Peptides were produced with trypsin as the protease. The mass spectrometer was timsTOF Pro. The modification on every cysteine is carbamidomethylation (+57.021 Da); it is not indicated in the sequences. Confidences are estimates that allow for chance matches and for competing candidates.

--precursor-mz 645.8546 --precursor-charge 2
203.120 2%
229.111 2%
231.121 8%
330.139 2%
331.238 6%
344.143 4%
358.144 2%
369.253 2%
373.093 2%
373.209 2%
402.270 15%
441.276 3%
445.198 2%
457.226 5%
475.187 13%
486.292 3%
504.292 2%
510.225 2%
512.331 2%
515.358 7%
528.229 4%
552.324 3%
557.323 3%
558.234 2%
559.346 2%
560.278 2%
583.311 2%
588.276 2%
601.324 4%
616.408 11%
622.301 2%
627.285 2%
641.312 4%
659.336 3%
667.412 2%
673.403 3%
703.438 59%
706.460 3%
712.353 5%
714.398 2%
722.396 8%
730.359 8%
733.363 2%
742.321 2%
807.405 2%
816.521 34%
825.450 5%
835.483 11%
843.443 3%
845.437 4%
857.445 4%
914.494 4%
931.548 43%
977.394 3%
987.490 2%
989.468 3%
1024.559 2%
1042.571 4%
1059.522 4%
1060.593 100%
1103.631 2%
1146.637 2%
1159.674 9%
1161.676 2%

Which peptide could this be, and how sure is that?
MVQ[+0.9840]DLSTIAIAK
Reliability: firm
Alternative assignments: none

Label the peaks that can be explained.
y3 331.238, y4 402.270, y5 515.358, y6 616.408, y7 703.438, y8 816.521, y9 931.548, y10 1060.593, y11 1159.674, b4 475.187, b5 588.276, y10-H2O 1042.571, a2 203.120, a5 560.278, int. IAIA 369.253, int. STIA 373.209, int. Q[+0.9840]DLS 445.198

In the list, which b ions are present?
b4 and b5.